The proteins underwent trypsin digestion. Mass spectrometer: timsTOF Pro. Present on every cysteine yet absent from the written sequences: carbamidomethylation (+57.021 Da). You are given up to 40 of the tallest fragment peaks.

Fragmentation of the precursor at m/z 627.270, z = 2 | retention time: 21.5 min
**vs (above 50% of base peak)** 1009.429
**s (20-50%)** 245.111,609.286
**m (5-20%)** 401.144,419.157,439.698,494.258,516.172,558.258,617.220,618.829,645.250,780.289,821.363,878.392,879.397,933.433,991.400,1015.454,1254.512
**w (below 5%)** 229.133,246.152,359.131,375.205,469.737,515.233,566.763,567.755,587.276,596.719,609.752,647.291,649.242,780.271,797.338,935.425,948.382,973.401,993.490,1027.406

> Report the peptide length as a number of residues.
Peptide length = 11 residues.

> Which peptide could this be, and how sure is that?
1. TKYTDPDGMPE (99%)

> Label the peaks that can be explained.
245.111	y2
645.250	y6
494.258	b4
609.286	b5
821.363	b7
878.392	b8
439.698	b8 2+
1009.429	b9
375.205	b3-H2O
991.400	b9-H2O
879.397	b8 M+1

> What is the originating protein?
Aminotransferase (CCNA_01603, A0A0H3C8I0), residues 62 to 72.

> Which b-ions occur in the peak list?
b4, b5, b7, b8 and b9.

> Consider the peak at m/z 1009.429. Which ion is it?
m/z 1009.429 = b9; the first 9 residues (TKYTDPDGM), charge 1+.

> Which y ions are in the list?
y2 and y6.